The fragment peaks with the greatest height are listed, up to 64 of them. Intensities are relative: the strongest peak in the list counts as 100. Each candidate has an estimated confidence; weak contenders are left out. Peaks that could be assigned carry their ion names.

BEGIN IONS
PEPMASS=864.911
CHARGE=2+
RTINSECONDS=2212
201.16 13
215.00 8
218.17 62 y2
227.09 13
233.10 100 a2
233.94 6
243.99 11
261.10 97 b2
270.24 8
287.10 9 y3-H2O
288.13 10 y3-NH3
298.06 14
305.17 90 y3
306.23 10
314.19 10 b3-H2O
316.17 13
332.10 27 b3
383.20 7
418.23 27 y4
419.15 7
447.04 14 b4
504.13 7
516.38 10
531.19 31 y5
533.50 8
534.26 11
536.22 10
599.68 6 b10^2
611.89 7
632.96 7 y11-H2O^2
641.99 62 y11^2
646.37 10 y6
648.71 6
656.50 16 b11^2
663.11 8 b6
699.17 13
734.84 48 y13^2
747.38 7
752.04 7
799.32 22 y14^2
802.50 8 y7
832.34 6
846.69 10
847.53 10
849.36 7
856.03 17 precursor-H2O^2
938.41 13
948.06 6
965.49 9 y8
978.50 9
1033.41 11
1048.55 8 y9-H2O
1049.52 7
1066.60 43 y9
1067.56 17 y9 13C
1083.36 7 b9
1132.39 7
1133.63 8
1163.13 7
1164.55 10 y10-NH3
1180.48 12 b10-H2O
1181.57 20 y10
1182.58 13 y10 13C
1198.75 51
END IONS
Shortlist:
1. MEADTDTYRDLLSAK: very high, 99%
Elemental formula: C72H117N19O28S
Monoisotopic mass: 1727.8036 Da
Intensity explained: 70%
Source protein: Galactose-1-phosphate uridylyltransferase (galT, P39575)
Organism: Bacillus subtilis
Order not shown by the fragments: A14-K15

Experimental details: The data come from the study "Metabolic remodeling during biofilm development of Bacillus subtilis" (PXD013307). Species of origin: Bacillus subtilis subsp. subtilis NCIB 3610 = ATCC 6051 = DSM 10. The sample: strain: NCIB 3610; material: pellicle biofilm cells; time: 32 h. Cleavage enzyme: trypsin. The data were collected using HCD fragmentation. MS2 resolution: low (0.5 m/z tolerance).